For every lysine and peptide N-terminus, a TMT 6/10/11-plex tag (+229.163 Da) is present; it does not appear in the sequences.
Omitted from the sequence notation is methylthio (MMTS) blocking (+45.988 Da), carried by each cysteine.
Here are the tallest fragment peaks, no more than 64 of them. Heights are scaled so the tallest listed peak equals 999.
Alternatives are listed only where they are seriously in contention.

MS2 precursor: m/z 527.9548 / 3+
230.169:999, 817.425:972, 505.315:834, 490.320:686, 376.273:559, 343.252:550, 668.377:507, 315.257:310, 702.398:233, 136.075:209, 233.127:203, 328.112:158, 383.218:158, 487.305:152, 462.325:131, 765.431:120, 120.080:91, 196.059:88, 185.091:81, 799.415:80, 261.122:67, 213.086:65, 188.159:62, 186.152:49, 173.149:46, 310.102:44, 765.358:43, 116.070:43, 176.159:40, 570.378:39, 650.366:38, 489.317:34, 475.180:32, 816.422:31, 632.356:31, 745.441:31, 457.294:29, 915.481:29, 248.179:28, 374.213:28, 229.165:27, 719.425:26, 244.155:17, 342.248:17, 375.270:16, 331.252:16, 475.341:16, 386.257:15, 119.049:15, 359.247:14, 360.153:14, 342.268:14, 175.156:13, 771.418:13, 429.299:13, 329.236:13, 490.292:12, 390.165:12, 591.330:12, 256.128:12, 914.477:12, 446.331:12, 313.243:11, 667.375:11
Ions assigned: 376.273: y1; 505.315: y2; 668.377: y3; 765.431: y4; 383.218: y4^2; 343.252: b1; 490.320: b2; 702.398: b4; 817.425: b5; 914.477: b6; 359.247: y1-NH3; 487.305: y2-H2O; 244.155: y2-H2O^2; 650.366: y3-H2O; 374.213: y4-H2O^2; 799.415: b5-H2O; 315.257: a1; 462.325: a2; 185.091: int PD-CO; 213.086: int PD; 233.127: int PY-CO; 261.122: int PY; 328.112: int PDD; 360.153: int FPD; 390.165: int PYE; 475.180: int FPDD; 120.080: immonium F; 136.075: immonium Y; 230.169: tag ion
Rank 1: LFPDDPYEK
Chance of being right: 99%
Monoisotopic mass: 1580.8492 Da; Explained intensity: 89%; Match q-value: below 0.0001; Protein match: Glutathione S-transferase omega-1 (Gsto1, Q9Z339); Species: Rattus norvegicus; Measured neutral mass: 1580.843 Da; Residues whose order the peaks leave open: P3-D4

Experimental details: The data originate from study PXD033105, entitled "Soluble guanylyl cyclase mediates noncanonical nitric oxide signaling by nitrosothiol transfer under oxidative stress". Species in the dataset: Mus musculus and Rattus norvegicus. The digest was prepared with trypsin. Which instrument? Q Exactive HF.